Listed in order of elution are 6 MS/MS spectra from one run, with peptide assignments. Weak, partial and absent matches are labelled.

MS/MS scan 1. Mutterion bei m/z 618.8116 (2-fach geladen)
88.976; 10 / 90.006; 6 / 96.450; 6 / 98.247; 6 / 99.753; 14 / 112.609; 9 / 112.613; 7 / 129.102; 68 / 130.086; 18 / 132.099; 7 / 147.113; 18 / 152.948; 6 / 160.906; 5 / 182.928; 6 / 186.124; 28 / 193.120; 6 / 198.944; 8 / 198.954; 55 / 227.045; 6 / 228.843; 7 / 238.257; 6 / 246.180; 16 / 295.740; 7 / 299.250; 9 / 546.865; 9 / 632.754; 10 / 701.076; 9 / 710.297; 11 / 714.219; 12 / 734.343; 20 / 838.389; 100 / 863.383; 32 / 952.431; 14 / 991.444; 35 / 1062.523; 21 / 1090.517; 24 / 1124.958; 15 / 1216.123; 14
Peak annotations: [(129.10, "a2"), (130.09, "y1-NH3"), (147.11, "y1"), (186.12, "GK internal"), (246.18, "y2"), (734.34, "b7"), (838.39, "y7"), (863.38, "b8"), (952.43, "y8"), (991.44, "b9"), (1062.52, "y9-H2O"), (1090.52, "b10")]
Proposed sequence: VGKNPTDEQVK, carrying a sodium ion in place of a proton (+21.982 Da) at an undetermined site
Estimated probability: 0.90

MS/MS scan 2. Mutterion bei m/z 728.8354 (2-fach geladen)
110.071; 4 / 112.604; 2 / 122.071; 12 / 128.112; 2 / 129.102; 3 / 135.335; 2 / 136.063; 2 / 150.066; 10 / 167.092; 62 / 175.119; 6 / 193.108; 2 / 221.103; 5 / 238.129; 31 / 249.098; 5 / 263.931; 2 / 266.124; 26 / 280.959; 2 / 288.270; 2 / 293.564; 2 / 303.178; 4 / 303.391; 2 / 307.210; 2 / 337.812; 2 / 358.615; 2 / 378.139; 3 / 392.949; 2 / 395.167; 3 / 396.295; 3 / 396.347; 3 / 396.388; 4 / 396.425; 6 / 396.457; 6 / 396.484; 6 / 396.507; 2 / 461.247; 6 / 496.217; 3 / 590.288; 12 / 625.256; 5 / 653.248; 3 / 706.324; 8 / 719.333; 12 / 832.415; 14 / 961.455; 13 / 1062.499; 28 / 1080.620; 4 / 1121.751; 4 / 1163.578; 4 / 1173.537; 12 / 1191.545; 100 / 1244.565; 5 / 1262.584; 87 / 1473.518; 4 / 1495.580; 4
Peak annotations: [(110.07, "Imm-H"), (167.09, "a1"), (175.12, "y1"), (238.13, "a2"), (266.12, "b2"), (395.17, "b3"), (461.25, "y4"), (496.22, "b4"), (590.29, "y5"), (625.26, "b5"), (719.33, "y6"), (832.42, "y7"), (961.46, "y8"), (1062.50, "y9"), (1173.54, "y10-H2O"), (1191.55, "y10"), (1244.57, "y11-H2O"), (1262.58, "y11")]
Proposed sequence: H(cam)AETELEEAQSR
Estimated probability: 0.60
Other contenders: (cam)-HAETELEEAQSR, probability 0.30
The site of the modification is ambiguous.

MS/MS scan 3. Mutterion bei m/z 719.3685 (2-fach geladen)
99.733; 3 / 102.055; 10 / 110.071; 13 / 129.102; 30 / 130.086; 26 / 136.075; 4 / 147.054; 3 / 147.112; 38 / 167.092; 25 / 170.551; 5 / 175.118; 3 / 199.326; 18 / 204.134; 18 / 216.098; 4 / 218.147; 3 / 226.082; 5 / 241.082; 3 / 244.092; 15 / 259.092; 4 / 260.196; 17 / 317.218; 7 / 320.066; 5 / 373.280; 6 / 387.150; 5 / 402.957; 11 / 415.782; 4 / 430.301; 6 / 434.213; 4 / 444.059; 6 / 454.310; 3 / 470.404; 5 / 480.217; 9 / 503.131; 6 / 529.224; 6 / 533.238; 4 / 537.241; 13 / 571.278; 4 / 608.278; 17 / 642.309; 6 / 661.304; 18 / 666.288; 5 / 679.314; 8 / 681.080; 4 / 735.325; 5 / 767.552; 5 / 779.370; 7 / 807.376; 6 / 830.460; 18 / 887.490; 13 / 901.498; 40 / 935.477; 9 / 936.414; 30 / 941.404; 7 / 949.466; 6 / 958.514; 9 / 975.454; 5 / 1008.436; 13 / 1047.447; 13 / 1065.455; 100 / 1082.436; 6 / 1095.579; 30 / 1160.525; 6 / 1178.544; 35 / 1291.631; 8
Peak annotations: [(102.06, "a1"), (110.07, "Imm-H"), (129.10, "y1-H2O"), (130.09, "y1-NH3"), (147.11, "y1"), (216.10, "a2"), (226.08, "b2-H2O"), (241.08, "EE-H2O internal"), (244.09, "b2"), (259.09, "EE internal"), (260.20, "y2"), (373.28, "y3"), (387.15, "QEE internal"), (533.24, "b9++"), (537.24, "b4"), (608.28, "b5"), (661.30, "b6-H2O"), (679.31, "b6"), (807.38, "b7"), (830.46, "y7"), (901.50, "y8"), (936.41, "b8"), (1047.45, "b9-H2O"), (1065.46, "b9"), (1095.58, "y9"), (1160.53, "b10-H2O"), (1178.54, "b10"), (1291.63, "b11")]
Proposed sequence: ENVH(cam)AAQEELLK
Estimated probability: 0.75

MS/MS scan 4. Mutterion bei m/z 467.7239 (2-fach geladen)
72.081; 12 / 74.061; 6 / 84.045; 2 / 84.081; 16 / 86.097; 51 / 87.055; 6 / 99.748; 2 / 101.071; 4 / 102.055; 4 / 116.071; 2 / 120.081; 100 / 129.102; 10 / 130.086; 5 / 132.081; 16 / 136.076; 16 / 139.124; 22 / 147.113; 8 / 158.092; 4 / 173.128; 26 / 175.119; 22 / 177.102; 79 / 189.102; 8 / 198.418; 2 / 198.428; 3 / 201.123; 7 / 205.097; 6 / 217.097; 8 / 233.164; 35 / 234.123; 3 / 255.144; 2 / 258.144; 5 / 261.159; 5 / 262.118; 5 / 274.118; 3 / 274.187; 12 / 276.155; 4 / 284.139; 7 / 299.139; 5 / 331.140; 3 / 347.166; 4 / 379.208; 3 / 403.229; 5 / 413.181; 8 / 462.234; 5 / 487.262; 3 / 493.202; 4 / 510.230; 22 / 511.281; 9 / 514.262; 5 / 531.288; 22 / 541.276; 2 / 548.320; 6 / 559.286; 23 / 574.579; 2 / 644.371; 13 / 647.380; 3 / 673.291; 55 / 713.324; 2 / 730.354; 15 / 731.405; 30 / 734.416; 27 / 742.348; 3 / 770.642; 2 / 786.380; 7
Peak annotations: [(84.05, "Imm-E-H2O"), (84.08, "Imm-K-NH3"), (87.06, "Imm-N"), (102.06, "Imm-E"), (120.08, "Imm-F"), (129.10, "y1-H2O"), (130.09, "y1-NH3"), (147.11, "y1"), (177.10, "a1"), (205.10, "b1"), (234.12, "a2"), (258.14, "y2-H2O"), (262.12, "b2"), (276.16, "y2"), (413.18, "PWE internal"), (462.23, "y3"), (541.28, "y4-H2O"), (559.29, "y4"), (713.32, "y6-NH3"), (730.35, "y6")]
Proposed sequence: (cam)-FGNPWEK
Estimated probability: 0.70

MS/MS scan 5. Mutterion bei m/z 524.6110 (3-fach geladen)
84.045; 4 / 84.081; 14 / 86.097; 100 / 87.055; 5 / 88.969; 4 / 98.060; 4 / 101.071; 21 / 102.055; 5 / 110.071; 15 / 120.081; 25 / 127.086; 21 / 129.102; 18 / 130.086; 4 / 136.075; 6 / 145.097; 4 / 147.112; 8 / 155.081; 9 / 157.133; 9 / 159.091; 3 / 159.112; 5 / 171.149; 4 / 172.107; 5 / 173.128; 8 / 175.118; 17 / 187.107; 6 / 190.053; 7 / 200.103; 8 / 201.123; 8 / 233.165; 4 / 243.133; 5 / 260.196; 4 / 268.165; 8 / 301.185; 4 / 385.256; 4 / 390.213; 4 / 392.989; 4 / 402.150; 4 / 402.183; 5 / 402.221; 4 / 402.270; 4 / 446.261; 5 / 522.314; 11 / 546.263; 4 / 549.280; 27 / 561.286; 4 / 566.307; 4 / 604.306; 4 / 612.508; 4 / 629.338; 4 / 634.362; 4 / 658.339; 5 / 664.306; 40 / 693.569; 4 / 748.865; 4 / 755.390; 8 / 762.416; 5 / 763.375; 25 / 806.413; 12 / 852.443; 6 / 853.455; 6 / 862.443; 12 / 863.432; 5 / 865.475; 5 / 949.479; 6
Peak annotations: [(84.05, "Imm-E-H2O"), (84.08, "Imm-K-NH3"), (86.10, "Imm-L/I"), (102.06, "Imm-E"), (110.07, "Imm-H"), (120.08, "Imm-F"), (127.09, "a2"), (129.10, "y1-H2O"), (130.09, "y1-NH3"), (147.11, "y1"), (155.08, "b2"), (260.20, "y2"), (446.26, "y4"), (561.29, "y5"), (566.31, "PLFHA internal"), (604.31, "y11++"), (658.34, "y6"), (755.39, "y7"), (852.44, "y8")]
Proposed sequence: GPPLFHAPPPN(deam)GEIK
Estimated probability: 0.98
Chemical formula: C74H110N18O20

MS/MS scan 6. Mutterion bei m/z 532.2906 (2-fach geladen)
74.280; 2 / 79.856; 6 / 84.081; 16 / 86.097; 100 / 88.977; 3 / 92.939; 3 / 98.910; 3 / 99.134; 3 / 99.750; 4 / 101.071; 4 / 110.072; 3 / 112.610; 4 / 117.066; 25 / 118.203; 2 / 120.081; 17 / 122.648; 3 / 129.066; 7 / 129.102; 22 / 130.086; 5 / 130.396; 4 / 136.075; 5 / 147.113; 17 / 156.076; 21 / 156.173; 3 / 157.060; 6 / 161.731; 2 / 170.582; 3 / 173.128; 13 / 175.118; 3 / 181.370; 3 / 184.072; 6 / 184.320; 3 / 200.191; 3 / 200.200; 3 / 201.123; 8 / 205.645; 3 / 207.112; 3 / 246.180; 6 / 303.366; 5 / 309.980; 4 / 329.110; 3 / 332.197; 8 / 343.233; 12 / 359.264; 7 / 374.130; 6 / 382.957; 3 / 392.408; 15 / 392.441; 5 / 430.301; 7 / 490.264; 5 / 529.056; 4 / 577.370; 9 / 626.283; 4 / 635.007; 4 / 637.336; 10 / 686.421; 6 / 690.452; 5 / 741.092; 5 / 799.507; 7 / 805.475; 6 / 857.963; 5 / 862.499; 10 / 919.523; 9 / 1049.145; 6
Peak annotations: [(84.08, "Imm-K-NH3"), (86.10, "Imm-L/I"), (117.07, "a1"), (120.08, "Imm-F"), (129.10, "y1-H2O"), (130.09, "y1-NH3"), (147.11, "y1"), (184.07, "b2-H2O"), (246.18, "y2"), (332.20, "LFA internal"), (359.26, "y3"), (374.13, "b4"), (430.30, "y4"), (577.37, "y5"), (690.45, "y6"), (805.48, "y7"), (862.50, "y8"), (919.52, "y9")]
Proposed sequence: (cam)-SGGDLFALVK
Estimated probability: 0.75

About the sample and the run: Species sampled: Schistosoma mansoni. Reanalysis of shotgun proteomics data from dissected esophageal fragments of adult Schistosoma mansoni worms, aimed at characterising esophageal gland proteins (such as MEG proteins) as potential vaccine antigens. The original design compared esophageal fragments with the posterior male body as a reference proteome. Experimental condition: material: esophageal fragment of adult worm; time: adult, 45 days after mouse infection. The digesting enzyme was trypsin. Instrument | Q Exactive HF.